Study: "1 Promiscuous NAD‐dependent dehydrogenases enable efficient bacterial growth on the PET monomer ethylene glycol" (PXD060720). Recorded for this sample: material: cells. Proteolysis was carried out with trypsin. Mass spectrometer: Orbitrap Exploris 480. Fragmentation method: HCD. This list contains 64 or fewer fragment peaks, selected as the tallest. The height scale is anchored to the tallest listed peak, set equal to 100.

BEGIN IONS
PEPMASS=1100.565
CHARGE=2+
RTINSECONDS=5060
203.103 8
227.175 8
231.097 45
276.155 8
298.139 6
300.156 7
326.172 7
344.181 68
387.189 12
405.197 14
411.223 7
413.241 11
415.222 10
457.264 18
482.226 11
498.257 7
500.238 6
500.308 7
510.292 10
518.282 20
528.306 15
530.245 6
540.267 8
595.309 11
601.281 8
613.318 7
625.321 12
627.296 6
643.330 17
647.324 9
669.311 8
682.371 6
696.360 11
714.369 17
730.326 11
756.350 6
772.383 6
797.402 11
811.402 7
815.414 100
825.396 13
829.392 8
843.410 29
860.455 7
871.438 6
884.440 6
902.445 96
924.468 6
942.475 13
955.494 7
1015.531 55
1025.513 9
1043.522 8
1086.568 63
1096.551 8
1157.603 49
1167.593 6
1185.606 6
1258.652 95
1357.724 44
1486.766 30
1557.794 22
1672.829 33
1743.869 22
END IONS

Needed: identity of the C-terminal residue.
K = lysine.

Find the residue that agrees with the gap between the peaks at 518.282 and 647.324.
The spacing of 129.042 matches glutamate (E), whose residue mass is 129.043.

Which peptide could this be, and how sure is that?
TELLADAEVTAALSPAEIEEK
Assignment confidence: 99%
Lower-ranked matches: -

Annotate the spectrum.
203.103 a2
227.175 int. LL
231.097 b2
276.155 y2
298.139 int. PAE
300.156 int. LAD
326.172 b3-H2O
344.181 b3
387.189 y3-H2O
405.197 y3
411.223 int. PAEI
413.241 int. LLAD
457.264 b4
500.308 a5
510.292 b5-H2O
518.282 y4
528.306 b5
540.267 int. PAEIE
625.321 b6-H2O
643.330 b6
647.324 y5
669.311 int. PAEIEE
696.360 b7-H2O
714.369 b7
797.402 y7-H2O
815.414 y7
825.396 b8-H2O
843.410 b8
884.440 y8-H2O
902.445 y8
924.468 b9-H2O
942.475 b9
1015.531 y9
1025.513 b10-H2O
1043.522 b10
1086.568 y10
1096.551 b11-H2O
1157.603 y11
1167.593 b12-H2O
1185.606 b12
1258.652 y12
1357.724 y13
1486.766 y14
1557.794 y15
1672.829 y16
1743.869 y17

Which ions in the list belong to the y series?
y2, y3, y4, y5, y7, y8, y9, y10, y11, y12, y13, y14, y15, y16 and y17.

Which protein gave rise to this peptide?
Adenylosuccinate lyase (Pden_4463, A1BAI3), residues 394 to 414.

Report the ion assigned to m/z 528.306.
The annotation at m/z 528.306 is b5, which stands for the first 5 residues (TELLA), charge 1+.